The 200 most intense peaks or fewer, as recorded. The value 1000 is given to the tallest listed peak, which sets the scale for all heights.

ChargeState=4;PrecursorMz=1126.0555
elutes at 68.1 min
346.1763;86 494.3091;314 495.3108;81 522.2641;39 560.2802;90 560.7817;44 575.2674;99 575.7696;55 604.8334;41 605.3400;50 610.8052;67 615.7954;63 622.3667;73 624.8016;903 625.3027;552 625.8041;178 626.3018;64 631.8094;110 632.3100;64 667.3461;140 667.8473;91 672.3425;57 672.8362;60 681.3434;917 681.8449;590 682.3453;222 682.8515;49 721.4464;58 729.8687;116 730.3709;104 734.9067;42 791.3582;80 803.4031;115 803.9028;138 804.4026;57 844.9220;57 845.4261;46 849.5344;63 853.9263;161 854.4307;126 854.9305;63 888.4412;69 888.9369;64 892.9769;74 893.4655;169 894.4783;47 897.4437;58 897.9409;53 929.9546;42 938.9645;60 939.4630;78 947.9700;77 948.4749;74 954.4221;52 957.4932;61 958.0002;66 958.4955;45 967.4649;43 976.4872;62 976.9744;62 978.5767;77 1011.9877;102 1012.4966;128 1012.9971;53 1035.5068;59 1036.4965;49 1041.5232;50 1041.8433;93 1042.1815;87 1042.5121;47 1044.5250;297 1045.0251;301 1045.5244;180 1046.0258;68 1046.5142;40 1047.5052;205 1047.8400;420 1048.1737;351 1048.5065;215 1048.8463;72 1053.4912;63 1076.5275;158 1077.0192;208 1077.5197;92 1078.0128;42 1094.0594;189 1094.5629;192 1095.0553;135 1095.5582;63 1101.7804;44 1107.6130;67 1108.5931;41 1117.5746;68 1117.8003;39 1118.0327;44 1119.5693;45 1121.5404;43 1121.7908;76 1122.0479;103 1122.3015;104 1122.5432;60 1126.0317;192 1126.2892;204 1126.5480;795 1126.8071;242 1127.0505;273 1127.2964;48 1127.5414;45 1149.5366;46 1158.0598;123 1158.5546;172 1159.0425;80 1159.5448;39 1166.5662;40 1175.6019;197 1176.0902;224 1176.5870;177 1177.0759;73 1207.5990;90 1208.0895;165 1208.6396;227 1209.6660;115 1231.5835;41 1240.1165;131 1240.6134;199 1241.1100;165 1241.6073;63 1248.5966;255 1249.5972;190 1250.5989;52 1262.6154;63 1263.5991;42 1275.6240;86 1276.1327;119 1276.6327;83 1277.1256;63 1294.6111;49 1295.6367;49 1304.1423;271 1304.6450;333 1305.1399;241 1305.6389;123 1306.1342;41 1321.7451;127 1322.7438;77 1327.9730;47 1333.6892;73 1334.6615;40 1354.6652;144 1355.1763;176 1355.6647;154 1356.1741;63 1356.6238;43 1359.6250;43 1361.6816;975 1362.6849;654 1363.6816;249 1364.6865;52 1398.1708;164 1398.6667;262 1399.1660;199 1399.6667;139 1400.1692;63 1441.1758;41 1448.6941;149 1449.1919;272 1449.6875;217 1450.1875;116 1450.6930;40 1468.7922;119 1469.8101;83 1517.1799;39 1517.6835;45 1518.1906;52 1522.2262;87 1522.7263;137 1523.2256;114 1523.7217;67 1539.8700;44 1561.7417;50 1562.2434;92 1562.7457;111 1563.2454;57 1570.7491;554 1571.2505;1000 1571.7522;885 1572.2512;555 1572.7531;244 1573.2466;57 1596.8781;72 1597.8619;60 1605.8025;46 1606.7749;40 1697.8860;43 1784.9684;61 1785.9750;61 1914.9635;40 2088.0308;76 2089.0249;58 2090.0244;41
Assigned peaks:
494.3091,y4+
622.3667,y5+
721.4464,y6+
849.5344,y7+
978.5767,y8+
1107.6130,y9+
1208.6396,y10+
604.8334,y10++
1321.7451,y11+
1468.7922,y12+
734.9067,y12++
1539.8700,y13+
1596.8781,y14+
1784.9684,y16+
892.9769,y16++
2088.0308,y18+
1044.5250,y18++
1094.0594,y19++
1175.6019,y20++
1240.1165,y21++
1275.6240,y22++
1304.1423,y23++
1354.6652,y24++
1398.1708,y25++
1448.6941,y26++
1522.2262,y27++
1570.7491,y28++
1047.5052,y28+++
1077.0192,y38++++
522.2641,b5+
893.4655,b8+
1119.5693,b10+
560.2802,b10++
1248.5966,b11+
624.8016,b11++
1361.6816,b12+
681.3434,b12++
729.8687,b13++
1605.8025,b14+
803.4031,b14++
853.9263,b15++
897.4437,b16++
947.9700,b17++
976.4872,b18++
1011.9877,b19++
1076.5275,b20++
1158.0598,b21++
1207.5990,b22++
1517.1799,b28++
605.3400,y5-NH3+
1035.5068,y18-H2O++
1166.5662,y20-H2O++
1295.6367,y23-NH3++
1561.7417,y28-H2O++
1231.5835,b11-NH3+
615.7954,b11-H2O++
672.3425,b12-H2O++
672.8362,b12-NH3++
844.9220,b15-H2O++
888.4412,b16-H2O++
938.9645,b17-H2O++
939.4630,b17-NH3++
967.4649,b18-H2O++
1149.5366,b21-NH3++
1333.6892,a12+
1121.5404,parent-H2O++++
1121.7908,parent-NH3++++
346.1763,int(PFT)
495.3108,y4+ M+1
560.7817,b10++ M+1
625.3027,b11++ M+1
625.8041,b11++ M+2
626.3018,b11++ M+3
681.8449,b12++ M+1
682.3453,b12++ M+2
682.8515,b12++ M+3
730.3709,b13++ M+1
803.9028,b14++ M+1
804.4026,b14++ M+2
845.4261,b15-H2O++ M+1
854.4307,b15++ M+1
854.9305,b15++ M+2
888.9369,b16-H2O++ M+1
897.9409,b16++ M+1
948.4749,b17++ M+1
1012.4966,b19++ M+1
1012.9971,b19++ M+2
1045.0251,y18++ M+1
1045.5244,y18++ M+2
1046.0258,y18++ M+3
1047.8400,y28+++ M+1
1048.1737,y28+++ M+2
1048.5065,y28+++ M+3
1094.5629,y19++ M+1
1095.0553,y19++ M+2
1095.5582,y19++ M+3
1122.0479,parent-NH3++++ M+1
1122.3015,parent-NH3++++ M+2
1122.5432,parent-NH3++++ M+3
1158.5546,b21++ M+1
1240.6134,y21++ M+1
1241.1100,y21++ M+2
1241.6073,y21++ M+3
1249.5972,b11+ M+1
1250.5989,b11+ M+2
1276.1327,y22++ M+1
1276.6327,y22++ M+2
1277.1256,y22++ M+3
1304.6450,y23++ M+1
1305.1399,y23++ M+2
1305.6389,y23++ M+3
1322.7438,y11+ M+1
1355.1763,y24++ M+1
1362.6849,b12+ M+1
1363.6816,b12+ M+2
1364.6865,b12+ M+3
1398.6667,y25++ M+1
1399.1660,y25++ M+2
1399.6667,y25++ M+3
1449.1919,y26++ M+1
1449.6875,y26++ M+2
1450.1875,y26++ M+3
1517.6835,b28++ M+1
1518.1906,b28++ M+2
1522.7263,y27++ M+1
1523.2256,y27++ M+2
1523.7217,y27++ M+3
1562.2434,y28-H2O++ M+1
1562.7457,y28-H2O++ M+2
1563.2454,y28-H2O++ M+3
1571.2505,y28++ M+1
1571.7522,y28++ M+2
1572.2512,y28++ M+3
1785.9750,y16+ M+1
2089.0249,y18+ M+1
2090.0244,y18+ M+2
Matches:
#1 VPTSHTRNPEEIPFTSTGAEYVC[+57.0215]E[+14.0157]STGAFLTEEKVQPHLK (confidence 0.99)
Modifications: carbamidomethylation on C23 and methylation on E24 | Chemical formula: C198H306N52O66S | Intensity explained: 79% | Source protein: Glyceraldehyde-3-phosphate dehydrogenase (GAP, D7FSU9) | Protein positions: 115-154 | Measured neutral mass: 4500.193 Da | Residues whose order the peaks leave open: V1-P2, T3-H5, T6-N8, P9-E10, C23-E24, S25-T26, P37-K40

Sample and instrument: The sample originates from Ectocarpus siliculosus. Experimental condition: strain: Ec32; material: histones from isolated nuclei; extract: acid-extracted histones, SDS-PAGE gel band, protease digest. Proteins were digested with trypsin. Instrument = Q Exactive HF-X; fragmentation = HCD.